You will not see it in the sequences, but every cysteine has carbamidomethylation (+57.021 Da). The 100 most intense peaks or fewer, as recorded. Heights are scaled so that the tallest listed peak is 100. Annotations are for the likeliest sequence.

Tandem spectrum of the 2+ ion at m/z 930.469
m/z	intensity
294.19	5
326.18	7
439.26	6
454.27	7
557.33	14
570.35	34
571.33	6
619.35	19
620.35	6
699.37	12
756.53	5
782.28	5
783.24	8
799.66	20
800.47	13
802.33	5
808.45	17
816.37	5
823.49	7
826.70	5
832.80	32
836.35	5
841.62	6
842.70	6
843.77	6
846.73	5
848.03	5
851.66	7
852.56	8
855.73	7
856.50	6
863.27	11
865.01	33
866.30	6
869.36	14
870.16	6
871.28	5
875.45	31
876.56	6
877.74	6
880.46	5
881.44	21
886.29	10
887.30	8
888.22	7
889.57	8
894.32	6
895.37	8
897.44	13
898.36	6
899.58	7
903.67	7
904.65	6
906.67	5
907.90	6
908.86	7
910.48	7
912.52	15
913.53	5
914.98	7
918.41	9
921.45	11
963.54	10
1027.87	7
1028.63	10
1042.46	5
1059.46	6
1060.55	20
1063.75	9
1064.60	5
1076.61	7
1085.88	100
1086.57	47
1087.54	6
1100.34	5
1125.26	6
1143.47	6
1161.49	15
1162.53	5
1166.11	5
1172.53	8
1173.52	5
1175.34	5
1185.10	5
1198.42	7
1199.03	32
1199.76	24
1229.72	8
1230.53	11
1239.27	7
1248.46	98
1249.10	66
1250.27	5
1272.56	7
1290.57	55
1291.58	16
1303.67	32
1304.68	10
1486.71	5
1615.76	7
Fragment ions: y(5) at 570.35, y(6) +E at 699.37, y(7) +T at 800.47, y(8) +Y at 963.54, y(11) +PQD at 1303.67, b(5) at 557.33, b(8) +PQD at 897.44, b(9) +Y at 1060.55, b(10) +T at 1161.49, b(11) +E at 1290.57, b(13) +PV at 1486.71, b(14) +E at 1615.76, b(8)-NH3 at 880.46, b(9)-H2O at 1042.46, b(10)-H2O at 1143.47, b(11)-H2O at 1272.56, prec-H2O²⁺ at 921.45, y(5) M+1 at 571.33, b(8) M+1 at 898.36, b(10) M+1 at 1162.53, b(11) M+1 at 1291.58, y(11) M+1 at 1304.68
What it could be:
1. VSIQEPQDYTEPVELL, probability 0.99
Modifications: none
Elemental formula: C83H130N18O30
Share of listed intensity explained: 24%
Cleavages seen: 7 of 15
Protein's organism: Homo sapiens
Residues whose order the peaks leave open: V1-E5, P6-D8, P12-V13

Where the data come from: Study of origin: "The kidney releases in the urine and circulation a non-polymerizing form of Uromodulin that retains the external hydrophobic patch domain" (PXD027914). The sample is from Homo sapiens. The sample: method: Orbitrap Fusion Lumos, chymotrypsin digest, CID. Peptides were produced with chymotrypsin as the protease. Fragmentation method: CID. MS2 resolution: low (0.5 m/z tolerance).